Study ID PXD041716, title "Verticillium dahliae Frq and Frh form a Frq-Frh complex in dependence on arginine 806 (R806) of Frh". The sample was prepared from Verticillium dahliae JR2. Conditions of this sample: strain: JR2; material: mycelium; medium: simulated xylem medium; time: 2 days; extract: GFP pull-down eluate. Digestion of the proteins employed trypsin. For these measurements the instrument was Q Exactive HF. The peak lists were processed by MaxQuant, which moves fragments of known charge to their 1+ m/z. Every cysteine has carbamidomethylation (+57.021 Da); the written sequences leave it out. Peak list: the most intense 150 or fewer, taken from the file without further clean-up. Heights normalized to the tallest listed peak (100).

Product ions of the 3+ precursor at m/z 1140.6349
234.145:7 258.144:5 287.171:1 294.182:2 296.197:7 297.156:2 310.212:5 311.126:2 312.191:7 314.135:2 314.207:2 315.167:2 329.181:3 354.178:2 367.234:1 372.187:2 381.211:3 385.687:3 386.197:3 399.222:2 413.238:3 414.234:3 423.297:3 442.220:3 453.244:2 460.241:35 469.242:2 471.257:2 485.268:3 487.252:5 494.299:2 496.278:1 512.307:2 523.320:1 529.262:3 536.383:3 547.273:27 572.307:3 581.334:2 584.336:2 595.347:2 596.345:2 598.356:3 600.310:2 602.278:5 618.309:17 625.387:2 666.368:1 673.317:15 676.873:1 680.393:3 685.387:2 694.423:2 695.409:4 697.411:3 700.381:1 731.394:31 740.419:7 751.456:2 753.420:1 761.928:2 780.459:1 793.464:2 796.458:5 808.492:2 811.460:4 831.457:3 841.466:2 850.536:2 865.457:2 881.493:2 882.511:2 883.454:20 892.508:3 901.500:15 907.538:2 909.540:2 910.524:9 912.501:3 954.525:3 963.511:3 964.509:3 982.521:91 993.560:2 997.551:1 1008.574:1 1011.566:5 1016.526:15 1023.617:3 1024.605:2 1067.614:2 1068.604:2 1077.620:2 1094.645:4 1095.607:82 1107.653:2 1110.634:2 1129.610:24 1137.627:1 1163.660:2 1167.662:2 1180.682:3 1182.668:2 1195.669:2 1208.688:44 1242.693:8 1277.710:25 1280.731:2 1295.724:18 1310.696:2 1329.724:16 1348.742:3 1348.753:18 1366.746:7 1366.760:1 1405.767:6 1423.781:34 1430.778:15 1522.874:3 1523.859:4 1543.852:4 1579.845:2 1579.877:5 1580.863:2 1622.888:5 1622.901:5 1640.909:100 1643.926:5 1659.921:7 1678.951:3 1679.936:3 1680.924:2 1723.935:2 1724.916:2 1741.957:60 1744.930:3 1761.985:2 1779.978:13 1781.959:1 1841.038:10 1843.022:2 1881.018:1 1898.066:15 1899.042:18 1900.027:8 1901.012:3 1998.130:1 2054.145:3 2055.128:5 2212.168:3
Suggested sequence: DATKADAPLVLLSAGVGVTPLTSILDAVLASPESK
Est. probability: 99%
PTMs: none; Chemical formula: C152H259N37O51; Precursor mass error: +0.5 ppm; Cleavages seen: 27 of 34; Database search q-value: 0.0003; Stretches of unproven order: D1-A5, A27-V28, P32-E33, S34-K35
Annotated peaks:
y2: 234.145
int(GVT): 258.144
int(TPL-H2O): 294.182
int(LLS-H2O): 296.197
int(PLV): 310.212
int(TPL): 312.191
int(SPE): 314.135
int(LLS): 314.207
int(KAD): 315.167
int(LSAG): 329.181
b8++: 385.687
int(PLTS): 399.222
int(TPLT): 413.238
int(PLVL): 423.297
y4: 460.241
b5-H2O: 469.242
b5: 487.252
int(PLTSI): 512.307
y5-H2O: 529.262
int(PLVLL): 536.383
y5: 547.273
b6: 602.278
y6: 618.309
b7: 673.317
y7: 731.394
b16-NH3++: 753.420
b16++: 761.928
b18-NH3++: 831.457
b19-H2O++: 881.493
b9: 883.454
y9: 901.500
y18-NH3++: 912.501
a10: 954.525
b10-H2O: 964.509
b10: 982.521
y10: 1016.526
a11: 1067.614
b11: 1095.607
y11: 1129.610
b24-NH3++: 1137.627
b12: 1208.688
y12: 1242.693
b13-H2O: 1277.710
b13: 1295.724
y13: 1329.724
b14-H2O: 1348.742
b14: 1366.746
b15-H2O: 1405.767
b15: 1423.781
y14: 1430.778
y15: 1543.852
b17: 1579.877
y16-H2O: 1622.901
y16: 1640.909
y34-H2O++: 1643.926
b18: 1678.951
y17-H2O: 1723.935
y17-NH3: 1724.916
y17: 1741.957
b19-H2O: 1761.985
b19: 1779.978
y18: 1841.038
y19-NH3: 1881.018
y19: 1898.066
y21: 2054.145